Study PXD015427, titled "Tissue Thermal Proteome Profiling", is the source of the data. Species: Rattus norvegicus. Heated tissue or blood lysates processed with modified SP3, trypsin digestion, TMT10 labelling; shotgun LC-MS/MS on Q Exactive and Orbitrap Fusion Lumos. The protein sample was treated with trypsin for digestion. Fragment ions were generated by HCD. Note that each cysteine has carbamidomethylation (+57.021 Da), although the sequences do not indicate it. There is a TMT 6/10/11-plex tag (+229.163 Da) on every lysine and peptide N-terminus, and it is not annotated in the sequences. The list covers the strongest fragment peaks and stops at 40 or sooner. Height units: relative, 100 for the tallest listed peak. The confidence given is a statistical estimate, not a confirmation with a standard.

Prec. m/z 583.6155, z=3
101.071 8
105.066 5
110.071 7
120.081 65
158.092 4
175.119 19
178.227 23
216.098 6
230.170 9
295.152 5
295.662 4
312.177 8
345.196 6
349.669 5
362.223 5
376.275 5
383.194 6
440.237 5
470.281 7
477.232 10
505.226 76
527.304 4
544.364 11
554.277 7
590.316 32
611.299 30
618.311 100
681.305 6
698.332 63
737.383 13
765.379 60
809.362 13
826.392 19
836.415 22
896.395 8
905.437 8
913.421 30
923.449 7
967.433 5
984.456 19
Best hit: DCLFASQSGNQHR
Probability: 99%
Modified residues: only the fixed ones | Elemental formula: C69[13C]4H114N23[15N]O24S | Calculated mass: 1747.8263 Da | Explained intensity: 91% | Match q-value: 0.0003 | Protein match: Alpha-mannosidase 2 (Man2a1, P28494) | Protein's organism: Rattus norvegicus | Order not shown by the fragments: none
Marked peaks:
101.071 8 imm Q
105.066 5 unassigned
110.071 7 imm H
120.081 65 imm F
158.092 4 y(1)-NH3
175.119 19 y(1)
178.227 23 unassigned
216.098 6 SQ internal
230.170 9 intact tag
295.152 5 y(2)-NH3
295.662 4 unassigned
312.177 8 y(2)
345.196 6 b(1)
349.669 5 y(6)++
362.223 5 unassigned
376.275 5 unassigned
383.194 6 unassigned
440.237 5 y(3)
470.281 7 unassigned
477.232 10 a(2)
505.226 76 b(2)
527.304 4 unassigned
544.364 11 unassigned
554.277 7 y(4)
590.316 32 a(3)
611.299 30 y(5)
618.311 100 b(3)
681.305 6 y(6)-NH3
698.332 63 y(6)
737.383 13 a(4)
765.379 60 b(4)
809.362 13 y(7)-NH3
826.392 19 y(7)
836.415 22 b(5)
896.395 8 y(8)-NH3
905.437 8 b(6)-H2O
913.421 30 y(8)
923.449 7 b(6)
967.433 5 y(9)-NH3
984.456 19 y(9)